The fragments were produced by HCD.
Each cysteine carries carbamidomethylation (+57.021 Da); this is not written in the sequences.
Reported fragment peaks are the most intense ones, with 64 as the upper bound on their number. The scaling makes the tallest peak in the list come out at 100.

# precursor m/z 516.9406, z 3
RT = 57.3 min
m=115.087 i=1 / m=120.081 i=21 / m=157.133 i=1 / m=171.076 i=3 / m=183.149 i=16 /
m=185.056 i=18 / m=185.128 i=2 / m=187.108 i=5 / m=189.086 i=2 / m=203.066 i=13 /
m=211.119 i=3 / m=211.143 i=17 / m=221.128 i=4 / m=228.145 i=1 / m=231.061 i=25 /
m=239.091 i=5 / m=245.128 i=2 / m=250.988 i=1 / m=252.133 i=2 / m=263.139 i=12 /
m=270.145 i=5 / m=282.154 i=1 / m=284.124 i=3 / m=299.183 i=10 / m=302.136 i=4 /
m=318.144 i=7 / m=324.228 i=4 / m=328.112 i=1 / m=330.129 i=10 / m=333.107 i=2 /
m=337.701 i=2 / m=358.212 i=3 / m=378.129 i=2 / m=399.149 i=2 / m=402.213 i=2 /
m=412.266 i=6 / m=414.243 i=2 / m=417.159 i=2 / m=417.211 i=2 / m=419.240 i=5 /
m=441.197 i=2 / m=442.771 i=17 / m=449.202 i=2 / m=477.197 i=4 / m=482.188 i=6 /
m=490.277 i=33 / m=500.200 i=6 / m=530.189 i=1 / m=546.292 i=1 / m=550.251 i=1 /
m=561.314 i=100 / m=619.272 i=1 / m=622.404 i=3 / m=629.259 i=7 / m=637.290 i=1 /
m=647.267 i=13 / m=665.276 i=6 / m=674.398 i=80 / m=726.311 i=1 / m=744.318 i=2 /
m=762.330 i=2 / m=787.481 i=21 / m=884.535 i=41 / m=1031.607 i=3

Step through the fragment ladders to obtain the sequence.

The neutral mass of the precursor (m/z 516.9406, 3+) is 1547.800 Da.

In the y series, reading runs from the C-terminus and begins at water plus a proton (19.018):
y2 263.139: +244.121 = a gap that could be F + P, or L/I + M
y3 419.240: +156.101 = R
y4 490.277: +71.037 = A
y5 561.314: +71.037 = A
y6 674.398: +113.084 = L/I
y7 787.481: +113.083 = L/I
y8 884.535: +97.054 = P
y9 1031.607: +147.072 = F
Taking the last y ion from MH+ leaves 517.20 = a gap that this step does not resolve

The b series is read from the N-terminus and starts from a proton (1.007):
b2 231.061: +230.054 = perhaps D + D
b3 330.129: +99.068 = V
b4 417.159: +87.030 = S
b6 665.276: +248.117 = a gap that could be F + T
b7 762.330: +97.054 = P

Joining the ladders at b 417.159 and y 1031.607: 101.05 = T

That gives [gap 230.054]VSTFPLLAAR[gap 244.121]; these steps do not settle the rest. Each L may be isoleucine.

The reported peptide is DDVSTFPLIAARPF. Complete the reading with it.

DD accounts for the 230.054 gap (calc. 230.054).
PF accounts for the 244.121 gap (calc. 244.121).
Its calculated mass is 1547.798 Da, and the precursor gives 1547.800.

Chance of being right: 99%
Fragment matches:
120.081  imm(F)
157.133  internal-IA-CO
171.076  internal-ST-H2O
183.149  internal-PL-CO
185.128  internal-IA
187.108  internal-VS
189.086  internal-ST
203.066  a2
211.143  internal-PL
228.145  internal-AR
231.061  b2
245.128  y2-H2O
263.139  y2
299.183  internal-AAR
302.136  a3
324.228  internal-PLI
330.129  b3
337.701  y6++
358.212  internal-FPL
399.149  b4-H2O
402.213  y3-NH3
412.266  internal-IAAR
417.159  b4
419.240  y3
442.771  y8++
490.277  y4
500.200  b5-H2O
561.314  y5
622.404  internal-PLIAAR
647.267  b6-H2O
665.276  b6
674.398  y6
744.318  b7-H2O
762.330  b7
787.481  y7
884.535  y8
1031.607  y9